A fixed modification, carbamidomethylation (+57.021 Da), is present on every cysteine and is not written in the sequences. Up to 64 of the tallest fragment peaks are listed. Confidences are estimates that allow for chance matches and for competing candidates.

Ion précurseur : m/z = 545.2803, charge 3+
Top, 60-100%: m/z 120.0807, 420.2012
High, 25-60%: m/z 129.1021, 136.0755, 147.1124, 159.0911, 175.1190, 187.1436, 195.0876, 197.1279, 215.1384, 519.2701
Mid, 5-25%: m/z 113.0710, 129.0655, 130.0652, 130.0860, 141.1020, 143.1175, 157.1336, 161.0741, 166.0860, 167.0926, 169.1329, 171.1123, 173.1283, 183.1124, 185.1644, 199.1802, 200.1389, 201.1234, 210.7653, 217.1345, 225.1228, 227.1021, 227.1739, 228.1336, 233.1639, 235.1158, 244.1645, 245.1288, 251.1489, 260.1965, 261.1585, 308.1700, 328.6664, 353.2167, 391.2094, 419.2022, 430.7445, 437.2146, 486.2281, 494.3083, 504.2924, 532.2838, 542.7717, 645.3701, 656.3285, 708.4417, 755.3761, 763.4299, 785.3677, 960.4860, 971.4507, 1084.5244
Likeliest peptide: ELGHILWEHVGMGR - 99%
PTMs: none
Elemental formula: C73H112N22O19S
Calculated mass: 1632.8195 Da
Precursor error: -0.3 ppm
Share of listed intensity explained: 32%
Backbone bonds with an ion: 8 of 13
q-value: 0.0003
Assigned peaks:
mz,ion
159.0911,imm W
175.1190,y1
215.1384,a2
225.1228,b2-H2O
308.1700,internal LGH
328.6664,y6²⁺
419.2022,b4-H2O
420.2012,y4
437.2146,b4
486.2281,y8²⁺
519.2701,y5
532.2838,b5-H2O
542.7717,y9²⁺
645.3701,b6-H2O
656.3285,y6
785.3677,y7
960.4860,b8-H2O
971.4507,y8
1084.5244,y9

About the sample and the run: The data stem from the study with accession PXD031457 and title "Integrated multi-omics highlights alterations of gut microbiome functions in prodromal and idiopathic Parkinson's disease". The sample: organism: human gut metagenome; material: feces. Proteolysis: trypsin. MS instrument: Q Exactive HF.